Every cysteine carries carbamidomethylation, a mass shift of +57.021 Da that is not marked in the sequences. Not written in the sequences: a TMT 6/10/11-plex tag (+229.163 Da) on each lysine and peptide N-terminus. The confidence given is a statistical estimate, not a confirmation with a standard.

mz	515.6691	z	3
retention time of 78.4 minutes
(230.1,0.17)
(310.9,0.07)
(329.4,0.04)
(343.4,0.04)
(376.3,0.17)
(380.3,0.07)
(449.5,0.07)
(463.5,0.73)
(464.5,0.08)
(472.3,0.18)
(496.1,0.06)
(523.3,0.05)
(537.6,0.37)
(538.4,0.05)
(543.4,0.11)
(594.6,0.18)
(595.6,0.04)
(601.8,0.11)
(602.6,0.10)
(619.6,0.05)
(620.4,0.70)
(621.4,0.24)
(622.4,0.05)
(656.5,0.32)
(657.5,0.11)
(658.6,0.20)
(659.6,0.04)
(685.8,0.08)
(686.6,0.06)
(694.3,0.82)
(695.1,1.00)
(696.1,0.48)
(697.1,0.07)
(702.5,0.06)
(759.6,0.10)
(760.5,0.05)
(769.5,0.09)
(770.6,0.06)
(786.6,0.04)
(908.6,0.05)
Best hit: IEAIIRPFK, 99%
Mods: only the fixed ones
Elemental formula: C68[13C]8H127N15[15N]2O16
Theoretical neutral mass: 1543.9856 Da
Precursor error: -0.1 ppm
Explained intensity: 47%
Bonds covered: 8 of 8
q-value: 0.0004
From protein: Nitrogen regulatory protein P-II (glnB, P0A3F4)
Organism: Synechococcus elongatus
Order not shown by the fragments: none
Annotated peaks: 463.5 b6^2+, 620.4 y3, 537.6 y7^2+, 656.5 b4, 621.4 y3 13C, 472.3 b2, 376.3 y1, 543.4 b3, 601.8 y8^2+, 657.5 b4 13C, 759.6 y4-NH3, 769.5 b5, 310.9 y3^2+, 523.3 y2, 908.6 b6-NH3, 760.5 y4-NH3 13C, 343.4 b1

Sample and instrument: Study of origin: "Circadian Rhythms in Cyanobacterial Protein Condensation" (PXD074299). The sample material stems from Synechococcus elongatus PCC 7942 = FACHB-805. Pellet and supernatant proteins chloroform-methanol extracted, trypsin digested, TMT labelled and fractionated; nano C18 Reprosil column, 180 min ACN gradient, Orbitrap Fusion Lumos DDA top20 HCD. Sample details: strain: PCC 7942; time: dusk; extract: soluble supernatant fraction. Digested with trypsin. Instrument and fragmentation method: Orbitrap Fusion Lumos, CID. Fragments were measured at unit resolution, so match them within 0.5 m/z.